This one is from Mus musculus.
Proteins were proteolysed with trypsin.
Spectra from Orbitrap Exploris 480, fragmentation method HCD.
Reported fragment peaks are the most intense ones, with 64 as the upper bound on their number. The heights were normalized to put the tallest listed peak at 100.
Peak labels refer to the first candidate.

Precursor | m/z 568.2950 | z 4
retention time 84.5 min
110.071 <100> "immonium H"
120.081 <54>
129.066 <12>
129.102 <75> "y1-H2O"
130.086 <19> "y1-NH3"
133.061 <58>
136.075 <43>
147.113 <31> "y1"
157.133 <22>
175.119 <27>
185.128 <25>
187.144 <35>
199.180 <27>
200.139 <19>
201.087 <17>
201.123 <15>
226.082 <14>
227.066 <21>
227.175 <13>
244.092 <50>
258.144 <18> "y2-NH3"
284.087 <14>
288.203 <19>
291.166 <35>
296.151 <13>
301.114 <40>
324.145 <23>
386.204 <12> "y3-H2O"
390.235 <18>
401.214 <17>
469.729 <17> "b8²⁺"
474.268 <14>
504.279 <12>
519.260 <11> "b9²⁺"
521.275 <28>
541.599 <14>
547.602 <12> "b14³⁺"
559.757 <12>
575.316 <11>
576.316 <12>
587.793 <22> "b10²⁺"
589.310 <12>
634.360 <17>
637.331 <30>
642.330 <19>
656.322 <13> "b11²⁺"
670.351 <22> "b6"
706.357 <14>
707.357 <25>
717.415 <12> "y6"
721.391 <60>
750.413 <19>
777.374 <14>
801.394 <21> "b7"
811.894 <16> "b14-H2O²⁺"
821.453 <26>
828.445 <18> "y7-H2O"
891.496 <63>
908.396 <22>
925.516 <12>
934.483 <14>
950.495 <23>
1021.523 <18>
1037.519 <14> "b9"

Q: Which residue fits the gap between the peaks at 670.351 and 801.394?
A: For a gap of 131.043, the match is methionine (M), with residue mass 131.040.

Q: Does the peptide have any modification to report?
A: Negative.

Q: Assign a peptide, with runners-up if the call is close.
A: RLAEAEMHVHHLESLLEQK (99%)

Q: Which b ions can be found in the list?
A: b6, b7, b8, b9, b10, b11 and b14.

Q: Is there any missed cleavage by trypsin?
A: The count is 1, after R1.

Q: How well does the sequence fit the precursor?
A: m/z calculated: 568.2982. Resulting error: -5.6 ppm.

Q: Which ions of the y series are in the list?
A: y1 and y6.